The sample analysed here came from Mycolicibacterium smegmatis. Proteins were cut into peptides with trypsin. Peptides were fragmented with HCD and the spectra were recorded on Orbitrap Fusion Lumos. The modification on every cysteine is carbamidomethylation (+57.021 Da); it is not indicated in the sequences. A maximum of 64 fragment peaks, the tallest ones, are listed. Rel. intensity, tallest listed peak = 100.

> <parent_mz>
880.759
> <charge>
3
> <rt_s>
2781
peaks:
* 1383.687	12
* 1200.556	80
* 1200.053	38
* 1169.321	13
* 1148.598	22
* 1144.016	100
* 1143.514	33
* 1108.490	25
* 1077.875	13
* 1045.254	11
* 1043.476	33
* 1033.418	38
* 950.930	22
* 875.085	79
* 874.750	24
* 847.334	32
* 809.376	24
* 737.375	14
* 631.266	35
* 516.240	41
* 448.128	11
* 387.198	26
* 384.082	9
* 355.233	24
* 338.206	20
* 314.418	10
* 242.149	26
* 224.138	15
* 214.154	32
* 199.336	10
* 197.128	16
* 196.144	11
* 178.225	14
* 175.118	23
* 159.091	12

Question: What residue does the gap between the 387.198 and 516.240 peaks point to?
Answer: The observed gap, 129.042, agrees with the residue mass of glutamate (E), 129.043.

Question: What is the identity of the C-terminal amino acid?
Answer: R, that is, arginine.

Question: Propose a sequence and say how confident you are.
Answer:
* QLIAEANPADRDITVWTDDEPDR, very high

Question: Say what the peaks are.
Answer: W immonium = 159.091, y1 = 175.118, a2 = 214.154, b2-18 = 224.138, b2 = 242.149, b3-17 = 338.206, b3 = 355.233, y3 = 387.198, y4 = 516.240, y5 = 631.266, y13(2+) = 809.376, y7 = 847.334, precursor-18(3+) = 874.750, precursor-17(3+) = 875.085, y16(2+) = 950.930, y8 = 1033.418, y18(2+) = 1043.476, y20(2+) = 1143.514, y21(2+) = 1200.053, y21(2+) iso1 = 1200.556

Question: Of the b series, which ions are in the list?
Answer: b2 and b3.